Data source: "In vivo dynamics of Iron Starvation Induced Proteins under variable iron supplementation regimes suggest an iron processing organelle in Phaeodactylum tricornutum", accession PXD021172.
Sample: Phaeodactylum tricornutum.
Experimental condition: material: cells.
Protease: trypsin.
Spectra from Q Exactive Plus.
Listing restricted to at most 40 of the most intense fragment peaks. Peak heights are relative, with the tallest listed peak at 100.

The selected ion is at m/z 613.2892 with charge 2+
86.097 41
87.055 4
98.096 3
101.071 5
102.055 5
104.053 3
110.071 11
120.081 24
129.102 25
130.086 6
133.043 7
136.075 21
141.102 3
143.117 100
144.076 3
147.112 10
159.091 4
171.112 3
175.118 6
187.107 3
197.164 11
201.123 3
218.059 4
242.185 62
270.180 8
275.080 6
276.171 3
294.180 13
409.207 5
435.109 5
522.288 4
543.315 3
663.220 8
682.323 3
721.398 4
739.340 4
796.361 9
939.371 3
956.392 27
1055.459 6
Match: [Carbamidomethyl]-LVC[Carbamidomethyl]GGC[Carbamidomethyl]LDFK 0.90
Calculated mass: 1224.5631 Da; Mass error: +0.6 ppm; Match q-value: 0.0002; Protein match: Uncharacterized protein (PHATRDRAFT_47103, B7G2G3); Position in protein: 91-100; Order not fixed by the main ion series: none
Fragment assignments:
L/I immonium	86.097
F immonium	120.081
y1-H2O	129.102
y1-NH3	130.086
C(cam) immonium	133.043
a1	143.117
y1	147.112
b1	171.112
int(C[Carbamidomethyl]G)	218.059
a2	242.185
b2	270.180
int(C[Carbamidomethyl]GG)	275.080
y2-H2O	276.171
y2	294.180
y3	409.207
int(C[Carbamidomethyl]GGC[Carbamidomethyl])	435.109
y4	522.288
y5	682.323
y6	739.340
y7	796.361
y8-NH3	939.371
y8	956.392
y9	1055.459